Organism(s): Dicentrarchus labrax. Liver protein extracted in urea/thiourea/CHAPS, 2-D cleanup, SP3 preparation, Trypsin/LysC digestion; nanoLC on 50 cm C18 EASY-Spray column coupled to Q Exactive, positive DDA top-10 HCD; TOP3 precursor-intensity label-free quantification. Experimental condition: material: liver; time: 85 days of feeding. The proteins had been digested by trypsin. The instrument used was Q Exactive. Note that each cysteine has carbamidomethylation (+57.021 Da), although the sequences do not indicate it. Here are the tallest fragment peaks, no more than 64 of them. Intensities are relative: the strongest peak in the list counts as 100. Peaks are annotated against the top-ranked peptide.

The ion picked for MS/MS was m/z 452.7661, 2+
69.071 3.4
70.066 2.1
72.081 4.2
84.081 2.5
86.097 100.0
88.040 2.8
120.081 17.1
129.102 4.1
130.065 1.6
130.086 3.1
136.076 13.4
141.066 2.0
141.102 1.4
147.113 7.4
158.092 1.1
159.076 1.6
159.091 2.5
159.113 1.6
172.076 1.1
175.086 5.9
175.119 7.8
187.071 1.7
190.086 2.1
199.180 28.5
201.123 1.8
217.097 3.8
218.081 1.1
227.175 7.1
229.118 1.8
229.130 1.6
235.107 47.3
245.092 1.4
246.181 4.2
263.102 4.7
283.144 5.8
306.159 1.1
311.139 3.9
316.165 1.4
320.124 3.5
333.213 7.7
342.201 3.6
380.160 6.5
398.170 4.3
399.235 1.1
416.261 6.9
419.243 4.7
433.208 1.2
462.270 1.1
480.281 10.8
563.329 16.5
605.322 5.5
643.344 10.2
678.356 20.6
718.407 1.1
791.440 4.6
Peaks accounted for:
y1 175.119
y4 416.261
y5 563.329
y6 678.356
y7 791.440
b2 227.175
b3 342.201
y1-NH3 158.092
y2-NH3 229.130
y4-NH3 399.235
a2 199.180
internal-ID-CO 201.123
internal-ID 229.118
internal-DF-CO 235.107
internal-DF 263.102
internal-DFG 320.124
internal-IDFG 433.208
imm(L/I) 86.097
imm(D) 88.040
imm(F) 120.081
Call: LIDFGLAR - 65%; or ILDFGLAR - 30%
I/L variants: identical fragment masses.